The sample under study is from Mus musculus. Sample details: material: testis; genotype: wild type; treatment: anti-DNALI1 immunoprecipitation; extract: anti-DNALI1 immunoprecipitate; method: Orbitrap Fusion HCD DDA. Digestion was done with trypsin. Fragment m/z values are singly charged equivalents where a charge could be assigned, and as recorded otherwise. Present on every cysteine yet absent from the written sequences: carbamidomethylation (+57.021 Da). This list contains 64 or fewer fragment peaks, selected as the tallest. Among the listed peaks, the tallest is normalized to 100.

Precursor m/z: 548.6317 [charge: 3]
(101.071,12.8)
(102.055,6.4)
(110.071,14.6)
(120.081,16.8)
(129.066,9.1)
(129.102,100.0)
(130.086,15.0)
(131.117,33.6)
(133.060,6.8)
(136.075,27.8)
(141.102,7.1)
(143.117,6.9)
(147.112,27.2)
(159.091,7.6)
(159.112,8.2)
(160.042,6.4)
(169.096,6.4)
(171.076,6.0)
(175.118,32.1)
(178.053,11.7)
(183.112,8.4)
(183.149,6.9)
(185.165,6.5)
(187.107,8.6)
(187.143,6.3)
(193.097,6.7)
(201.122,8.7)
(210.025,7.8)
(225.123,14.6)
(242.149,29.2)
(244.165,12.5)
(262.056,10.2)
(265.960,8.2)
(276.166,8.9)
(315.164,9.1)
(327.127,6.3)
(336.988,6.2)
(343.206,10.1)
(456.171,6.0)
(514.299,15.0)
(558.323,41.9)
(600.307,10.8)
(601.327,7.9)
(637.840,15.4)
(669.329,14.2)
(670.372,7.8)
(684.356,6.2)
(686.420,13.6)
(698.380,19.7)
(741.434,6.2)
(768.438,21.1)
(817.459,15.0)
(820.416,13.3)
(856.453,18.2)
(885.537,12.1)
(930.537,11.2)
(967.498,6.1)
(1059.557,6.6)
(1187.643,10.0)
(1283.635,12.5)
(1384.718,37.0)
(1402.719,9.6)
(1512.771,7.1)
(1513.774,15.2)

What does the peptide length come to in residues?
Residue count: 16.

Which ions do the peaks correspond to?
101.07 = immonium Q; 102.06 = immonium E; 129.10 = y1-H2O; 130.09 = y1-NH3; 147.11 = y1; 225.12 = b2-NH3; 242.15 = b2; 315.16 = int(GASV); 558.32 = y6; 637.84 = y13++; 686.42 = y7; 817.46 = y8; 930.54 = y9; 1187.64 = y12; 1384.72 = y14-H2O; 1402.72 = y14; 1512.77 = y15-H2O; 1513.77 = y15-NH3

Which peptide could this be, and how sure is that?
1) LQQSGAELMKPGASVK, 99%